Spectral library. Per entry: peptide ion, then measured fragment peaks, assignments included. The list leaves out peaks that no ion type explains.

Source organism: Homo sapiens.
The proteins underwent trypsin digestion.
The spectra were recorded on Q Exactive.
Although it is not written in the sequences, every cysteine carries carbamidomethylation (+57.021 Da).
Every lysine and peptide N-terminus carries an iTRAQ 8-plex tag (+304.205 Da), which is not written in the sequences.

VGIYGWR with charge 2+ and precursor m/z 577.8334
136.076	616	imm. Y
158.092	364	y1-NH3
159.092	790	imm. W
175.119	999	y1
344.171	216	y2-NH3
401.192	155	y3-NH3
404.278	519	b1
418.221	164	y3
461.300	366	b2
564.256	196	y4-NH3
574.384	207	b3
581.282	230	y4
751.388	750	y6
Conf.: 98%